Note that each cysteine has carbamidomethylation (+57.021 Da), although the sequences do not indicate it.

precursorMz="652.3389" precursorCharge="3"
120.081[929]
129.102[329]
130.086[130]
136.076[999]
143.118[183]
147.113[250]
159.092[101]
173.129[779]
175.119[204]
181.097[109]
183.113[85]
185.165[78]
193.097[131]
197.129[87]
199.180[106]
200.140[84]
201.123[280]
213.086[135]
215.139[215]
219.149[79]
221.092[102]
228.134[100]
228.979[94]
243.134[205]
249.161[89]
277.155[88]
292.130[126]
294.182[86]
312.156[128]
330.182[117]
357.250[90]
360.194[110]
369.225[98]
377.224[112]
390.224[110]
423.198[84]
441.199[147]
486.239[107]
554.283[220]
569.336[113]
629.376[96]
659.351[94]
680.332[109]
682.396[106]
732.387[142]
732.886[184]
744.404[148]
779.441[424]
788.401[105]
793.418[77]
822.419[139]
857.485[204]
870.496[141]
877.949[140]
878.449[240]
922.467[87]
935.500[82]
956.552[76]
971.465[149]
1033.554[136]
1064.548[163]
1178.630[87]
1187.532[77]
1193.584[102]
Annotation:
175.119 → y1 +R
680.332 → y5
793.418 → y6 +L
922.467 → y7 +E
1178.630 → y9 +NK(+14.02)
732.387 → y11 2+ +WV
877.949 → y13 2+ +YQ
201.123 → b2 +TV
1033.554 → b8
183.113 → b2-H2O
173.129 → a2
120.081 → immonium F
136.076 → immonium Y
159.092 → immonium W
732.886 → y11 2+ M+1
878.449 → y13 2+ M+1
Peptide: TVYQWVNK(+14.02)ELTEFQR (highly likely, 85%)
Modifications: methylation on K8 | Formula: C90H135N23O26 | Monoisotopic mass: 1953.9949 Da | Mass error: +0.0 ppm | Share of listed intensity explained: 42% | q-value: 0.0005

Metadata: Sample conditions: organism: Metallosphaera javensis; material: whole cells; treatment: none (host monoculture). Cleaved with trypsin. The peptide ions were fragmented by HCD; the mass spectrometer was Orbitrap Exploris 480.